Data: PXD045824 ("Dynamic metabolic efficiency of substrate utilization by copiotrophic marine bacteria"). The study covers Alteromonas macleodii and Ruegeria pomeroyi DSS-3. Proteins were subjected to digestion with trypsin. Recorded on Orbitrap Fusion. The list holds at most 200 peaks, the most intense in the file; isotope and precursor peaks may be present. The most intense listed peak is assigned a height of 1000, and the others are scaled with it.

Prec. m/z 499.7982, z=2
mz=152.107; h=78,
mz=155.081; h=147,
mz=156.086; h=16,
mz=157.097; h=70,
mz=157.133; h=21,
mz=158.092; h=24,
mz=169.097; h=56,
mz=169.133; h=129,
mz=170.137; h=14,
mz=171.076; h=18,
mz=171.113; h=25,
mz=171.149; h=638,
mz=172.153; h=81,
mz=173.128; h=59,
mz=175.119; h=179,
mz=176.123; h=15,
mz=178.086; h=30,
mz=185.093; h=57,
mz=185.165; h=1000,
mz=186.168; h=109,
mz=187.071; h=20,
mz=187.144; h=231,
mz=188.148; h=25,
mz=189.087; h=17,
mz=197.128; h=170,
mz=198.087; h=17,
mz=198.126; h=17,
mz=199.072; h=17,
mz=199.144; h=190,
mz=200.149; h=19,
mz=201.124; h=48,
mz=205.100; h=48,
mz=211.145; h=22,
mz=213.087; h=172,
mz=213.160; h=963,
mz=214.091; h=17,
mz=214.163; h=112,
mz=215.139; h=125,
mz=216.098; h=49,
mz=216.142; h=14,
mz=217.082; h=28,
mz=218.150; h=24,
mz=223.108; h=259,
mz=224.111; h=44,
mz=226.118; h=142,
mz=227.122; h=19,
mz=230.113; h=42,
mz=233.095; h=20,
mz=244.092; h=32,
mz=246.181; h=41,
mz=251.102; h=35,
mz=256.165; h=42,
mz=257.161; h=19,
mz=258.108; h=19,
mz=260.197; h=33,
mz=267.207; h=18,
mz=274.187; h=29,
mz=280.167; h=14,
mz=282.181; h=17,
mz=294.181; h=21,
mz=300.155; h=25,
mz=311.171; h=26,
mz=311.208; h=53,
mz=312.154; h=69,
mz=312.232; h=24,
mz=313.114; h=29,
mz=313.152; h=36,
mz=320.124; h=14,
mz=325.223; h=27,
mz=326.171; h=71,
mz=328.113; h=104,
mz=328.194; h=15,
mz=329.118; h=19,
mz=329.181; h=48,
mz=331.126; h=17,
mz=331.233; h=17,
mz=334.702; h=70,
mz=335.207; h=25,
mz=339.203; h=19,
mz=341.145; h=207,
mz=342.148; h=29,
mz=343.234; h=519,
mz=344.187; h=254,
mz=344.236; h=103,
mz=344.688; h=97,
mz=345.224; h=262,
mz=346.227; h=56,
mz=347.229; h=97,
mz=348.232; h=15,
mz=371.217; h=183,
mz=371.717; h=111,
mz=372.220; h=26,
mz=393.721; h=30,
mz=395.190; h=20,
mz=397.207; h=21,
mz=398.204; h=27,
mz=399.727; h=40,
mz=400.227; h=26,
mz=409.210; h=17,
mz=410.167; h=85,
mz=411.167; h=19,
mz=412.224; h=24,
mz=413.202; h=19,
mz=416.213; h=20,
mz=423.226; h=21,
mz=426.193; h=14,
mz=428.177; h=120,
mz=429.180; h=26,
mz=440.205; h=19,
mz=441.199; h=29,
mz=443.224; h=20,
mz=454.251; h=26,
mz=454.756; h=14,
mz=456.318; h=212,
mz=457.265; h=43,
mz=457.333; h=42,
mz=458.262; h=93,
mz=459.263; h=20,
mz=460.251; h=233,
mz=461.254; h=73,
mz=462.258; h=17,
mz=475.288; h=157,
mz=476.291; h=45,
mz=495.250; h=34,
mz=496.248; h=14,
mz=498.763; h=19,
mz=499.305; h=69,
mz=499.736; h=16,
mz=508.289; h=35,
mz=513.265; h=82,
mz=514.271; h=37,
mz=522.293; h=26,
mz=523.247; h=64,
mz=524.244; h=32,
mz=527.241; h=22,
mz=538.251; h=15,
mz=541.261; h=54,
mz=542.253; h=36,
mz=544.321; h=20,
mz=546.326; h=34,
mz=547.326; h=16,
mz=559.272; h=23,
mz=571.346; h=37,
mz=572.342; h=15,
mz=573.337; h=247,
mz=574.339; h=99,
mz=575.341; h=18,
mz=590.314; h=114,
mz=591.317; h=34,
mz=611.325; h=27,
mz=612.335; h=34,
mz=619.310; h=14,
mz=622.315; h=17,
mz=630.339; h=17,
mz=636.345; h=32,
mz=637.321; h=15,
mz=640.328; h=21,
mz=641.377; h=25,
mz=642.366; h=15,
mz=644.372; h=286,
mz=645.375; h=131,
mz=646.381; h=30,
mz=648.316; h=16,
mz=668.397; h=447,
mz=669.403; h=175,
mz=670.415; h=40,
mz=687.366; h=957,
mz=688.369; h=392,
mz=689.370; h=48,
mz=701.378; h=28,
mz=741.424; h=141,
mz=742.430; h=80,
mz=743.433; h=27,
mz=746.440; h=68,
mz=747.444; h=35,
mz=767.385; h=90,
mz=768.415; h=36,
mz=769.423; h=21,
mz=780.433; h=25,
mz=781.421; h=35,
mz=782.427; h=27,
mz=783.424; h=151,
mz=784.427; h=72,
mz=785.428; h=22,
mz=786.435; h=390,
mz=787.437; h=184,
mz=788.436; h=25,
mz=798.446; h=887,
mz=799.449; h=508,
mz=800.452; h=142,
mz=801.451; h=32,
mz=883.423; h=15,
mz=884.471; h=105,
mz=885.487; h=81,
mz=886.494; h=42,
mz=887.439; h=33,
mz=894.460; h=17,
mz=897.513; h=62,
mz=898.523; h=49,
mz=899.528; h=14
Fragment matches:
m/z 260.197: y2
m/z 347.229: y3
m/z 475.288: y4
m/z 590.314: y5
m/z 687.366: y6
m/z 344.187: y6^2
m/z 786.435: y7
m/z 393.721: y7^2
m/z 213.160: b2
m/z 458.262: y4-NH3
m/z 185.165: a2
m/z 311.171: internal-QSL-H2O
m/z 312.154: internal-VPD
m/z 313.114: internal-DQS-H2O
m/z 329.181: internal-QSL
m/z 331.126: internal-DQS
m/z 341.145: internal-PDQ
m/z 428.177: internal-PDQS
m/z 541.261: internal-PDQSL
m/z 186.168: a2 M+1
m/z 214.163: b2 M+1
m/z 342.148: internal-PDQ M+1
m/z 344.688: y6^2 M+1
m/z 348.232: y3 M+1
m/z 429.180: internal-PDQS M+1
m/z 459.263: y4-NH3 M+1
m/z 476.291: y4 M+1
m/z 591.317: y5 M+1
m/z 688.369: y6 M+1
m/z 689.370: y6 M+2
m/z 787.437: y7 M+1
m/z 788.436: y7 M+2
Putative peptide: LVVPDQSLK
Estimated confidence: very strong, 99%
Modifications: none
Molecular formula: C45H79N11O14
Calculated monoisotopic mass: 997.5808 Da
Precursor error: +1.1 ppm
Matched intensity: 33%
Backbone bonds with an ion: 6 of 8
From protein: UvrABC system protein A (uvrA, Q5LRB1)
Residues: 316-324
Organism: Ruegeria pomeroyi
Precursor neutral mass: 997.582 Da
Order taken from the database: L1-V2, L8-K9
Probable co-eluting peptide: VVGPALDAVR [z=2] - y1 175.119, b2 199.144, b3 256.165, y2 274.187, y3 345.224, y4 460.251, y5 573.337, y6 644.372, y7 741.424, y8 798.446, y9 897.513